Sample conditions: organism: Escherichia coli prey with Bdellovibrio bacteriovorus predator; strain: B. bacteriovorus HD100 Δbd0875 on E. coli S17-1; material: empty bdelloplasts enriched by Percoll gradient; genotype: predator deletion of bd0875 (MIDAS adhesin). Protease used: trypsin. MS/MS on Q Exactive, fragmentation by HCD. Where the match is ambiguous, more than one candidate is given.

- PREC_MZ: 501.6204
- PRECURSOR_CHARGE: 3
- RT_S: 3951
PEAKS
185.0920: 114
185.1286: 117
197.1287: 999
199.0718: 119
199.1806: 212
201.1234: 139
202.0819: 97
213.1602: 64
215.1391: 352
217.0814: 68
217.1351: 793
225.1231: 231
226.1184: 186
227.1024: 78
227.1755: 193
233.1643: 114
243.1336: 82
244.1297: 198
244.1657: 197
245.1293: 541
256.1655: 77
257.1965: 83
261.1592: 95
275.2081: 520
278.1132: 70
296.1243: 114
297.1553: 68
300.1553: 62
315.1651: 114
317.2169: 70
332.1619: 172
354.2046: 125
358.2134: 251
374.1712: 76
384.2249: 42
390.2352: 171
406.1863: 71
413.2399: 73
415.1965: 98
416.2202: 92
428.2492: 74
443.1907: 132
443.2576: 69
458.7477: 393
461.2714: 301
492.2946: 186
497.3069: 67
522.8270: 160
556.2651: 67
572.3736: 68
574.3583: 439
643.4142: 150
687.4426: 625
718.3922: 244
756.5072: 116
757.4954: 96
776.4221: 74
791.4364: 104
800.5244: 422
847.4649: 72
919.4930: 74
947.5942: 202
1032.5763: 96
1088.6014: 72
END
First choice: ELESPFILLADKK [99%]
PTMs: none
Formula: C70H115N15O21
Precursor mass error: +0.1 ppm
Intensity explained: 38%
Bonds covered: 9 of 12
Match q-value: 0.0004
Cleavage: one end was not made by the enzyme
Order not fixed by the main ion series: E1-L2, E3-S4
Matched peaks: y2 +KK at 275.2081, y3 +D at 390.2352, y4 +A at 461.2714, y5 +L at 574.3583, y6 +L at 687.4426, y7 +I at 800.5244, y8 +F at 947.5942, y9^2 +P at 522.8270, b2 +EL at 243.1336, b5 +ESP at 556.2651, y2-18 at 257.1965, y4-18 at 443.2576, b2-18 at 225.1231, a2 at 215.1391, internal LAD at 300.1553, internal ADK at 315.1651, internal SPF at 332.1619, internal PFI at 358.2134, internal LLAD at 413.2399, internal LADK at 428.2492